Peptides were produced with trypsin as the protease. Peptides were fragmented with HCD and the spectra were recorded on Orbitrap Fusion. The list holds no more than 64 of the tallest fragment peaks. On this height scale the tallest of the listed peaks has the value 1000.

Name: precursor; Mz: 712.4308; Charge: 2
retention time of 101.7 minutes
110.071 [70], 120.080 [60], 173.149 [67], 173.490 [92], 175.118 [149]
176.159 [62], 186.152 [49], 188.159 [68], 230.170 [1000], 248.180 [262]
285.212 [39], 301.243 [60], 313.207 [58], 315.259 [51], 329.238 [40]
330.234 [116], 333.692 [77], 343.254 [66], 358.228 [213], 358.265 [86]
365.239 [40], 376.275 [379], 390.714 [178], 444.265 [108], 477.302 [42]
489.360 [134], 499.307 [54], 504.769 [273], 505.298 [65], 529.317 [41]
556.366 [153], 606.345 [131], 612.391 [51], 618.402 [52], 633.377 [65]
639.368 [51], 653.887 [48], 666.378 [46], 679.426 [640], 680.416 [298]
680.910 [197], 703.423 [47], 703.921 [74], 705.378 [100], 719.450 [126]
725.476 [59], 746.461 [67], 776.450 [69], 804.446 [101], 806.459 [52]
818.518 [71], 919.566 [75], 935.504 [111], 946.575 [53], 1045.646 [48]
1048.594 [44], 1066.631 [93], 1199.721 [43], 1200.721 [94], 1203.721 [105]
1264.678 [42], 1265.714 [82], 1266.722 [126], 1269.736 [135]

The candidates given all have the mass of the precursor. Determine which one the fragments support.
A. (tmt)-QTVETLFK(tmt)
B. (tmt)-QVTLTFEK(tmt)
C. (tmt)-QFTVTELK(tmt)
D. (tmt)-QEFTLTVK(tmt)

Answer: C

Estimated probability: 99%
Peak identities: 376.275 y1; 489.360 y2; 618.402 y3; 719.450 y4; 818.518 y5; 919.566 y6; 1066.631 y7; 358.228 b1; 505.298 b2; 606.345 b3; 806.459 b5; 935.504 b6; 1048.594 b7; 358.265 y1-H2O; 330.234 a1; 477.302 a2; 703.423 p-H2O++; 703.921 p-NH3++; 120.080 F immonium; 230.170 tag ion